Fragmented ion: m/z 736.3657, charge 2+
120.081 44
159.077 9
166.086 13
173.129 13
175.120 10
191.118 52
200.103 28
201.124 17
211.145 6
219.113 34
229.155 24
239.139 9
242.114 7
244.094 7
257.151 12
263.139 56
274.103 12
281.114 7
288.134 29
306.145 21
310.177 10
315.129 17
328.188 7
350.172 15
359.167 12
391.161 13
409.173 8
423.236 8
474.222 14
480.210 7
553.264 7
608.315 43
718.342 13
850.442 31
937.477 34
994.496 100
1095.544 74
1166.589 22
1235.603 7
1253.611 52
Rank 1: AFSATGSLEGQTFR - near certain
PTMs: none | Calculated monoisotopic mass: 1470.7103 Da | Mass error: +4.4 ppm | Share of listed intensity explained: 69% | Bonds covered: 9 of 13 | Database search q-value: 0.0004 | Source protein: Cathepsin L.1 isoform X1 (ctsl.1, A0A8M2B577) | Protein positions: 144-157 | Peptide ends: one end was not made by the enzyme | Stretches of unproven order: A1-F2, L8-E9, G10-Q11, T12-F13
What each peak is:
120.081 44 immonium F
159.077 9 SA internal
166.086 13 unknown
173.129 13 SL-CO internal
175.120 10 y1
191.118 52 a2
200.103 28 unknown
201.124 17 SL internal
211.145 6 unknown
219.113 34 b2
229.155 24 unknown
239.139 9 unknown
242.114 7 unknown
244.094 7 unknown
257.151 12 unknown
263.139 56 unknown
274.103 12 unknown
281.114 7 unknown
288.134 29 b3-H2O
306.145 21 b3
310.177 10 unknown
315.129 17 EGQ internal
328.188 7 unknown
350.172 15 unknown
359.167 12 b4-H2O
391.161 13 unknown
409.173 8 unknown
423.236 8 y3
474.222 14 unknown
480.210 7 unknown
553.264 7 unknown
608.315 43 y5
718.342 13 unknown
850.442 31 y7
937.477 34 y8
994.496 100 y9
1095.544 74 y10
1166.589 22 y11
1235.603 7 y12-H2O
1253.611 52 y12

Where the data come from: The sample was sourced from Danio rerio. Conditions of this sample: material: gut; genotype: wild type. The protease used was trypsin. MS/MS on Orbitrap Exploris 480, fragmentation by HCD.